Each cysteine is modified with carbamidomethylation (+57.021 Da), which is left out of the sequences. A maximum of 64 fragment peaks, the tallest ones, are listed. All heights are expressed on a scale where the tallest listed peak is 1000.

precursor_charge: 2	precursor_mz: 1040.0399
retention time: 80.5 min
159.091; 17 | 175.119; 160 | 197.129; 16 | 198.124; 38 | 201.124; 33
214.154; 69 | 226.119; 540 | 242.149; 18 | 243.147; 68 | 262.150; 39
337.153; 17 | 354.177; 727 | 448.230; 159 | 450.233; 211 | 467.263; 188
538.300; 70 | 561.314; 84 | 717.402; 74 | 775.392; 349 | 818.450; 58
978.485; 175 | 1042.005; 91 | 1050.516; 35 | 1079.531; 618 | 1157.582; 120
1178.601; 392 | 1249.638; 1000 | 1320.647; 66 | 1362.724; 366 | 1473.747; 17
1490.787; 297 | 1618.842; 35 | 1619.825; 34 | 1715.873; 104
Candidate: LSYPQQIAVTCTGVIWSR
How sure: 0.99
Close rivals: none found
Mods: only the fixed ones | Elemental formula: C93H147N25O27S | Theoretical neutral mass: 2078.0619 Da | Error: +1.6 ppm | Bonds covered: 15 of 17 | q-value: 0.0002 | Species: Arabidopsis thaliana | Order not fixed by the main ion series: L1-S2, G13-V14
Fragment assignments:
W immonium: 159.091
y1: 175.119
internal PQ-CO: 198.124
b2: 201.124
internal QI-CO: 214.154
internal PQ: 226.119
internal QI: 242.149
y2: 262.150
internal PQQ: 354.177
y3: 448.230
internal PQQI: 467.263
internal PQQIA: 538.300
y4: 561.314
y6: 717.402
y7: 818.450
y8: 978.485
y9: 1079.531
y10: 1178.601
y11: 1249.638
y12: 1362.724
y13-NH3: 1473.747
y13: 1490.787
y14: 1618.842
y15: 1715.873

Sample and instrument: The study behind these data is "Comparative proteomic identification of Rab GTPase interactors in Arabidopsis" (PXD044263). Taxon: Arabidopsis thaliana. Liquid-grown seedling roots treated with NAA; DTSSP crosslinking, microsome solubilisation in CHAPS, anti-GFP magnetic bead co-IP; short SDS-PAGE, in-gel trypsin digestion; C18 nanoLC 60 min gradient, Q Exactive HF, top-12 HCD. Experimental condition: strain: Col-0; material: roots; treatment: naphthyl acetic acid; dose: 5 µM; time: 3 days after treatment (17 days growth); medium: 0.3x Murashige and Skoog, 1% sucrose, liquid; extract: anti-GFP co-immunoprecipitation of crosslinked microsomes. Digestion enzyme: trypsin.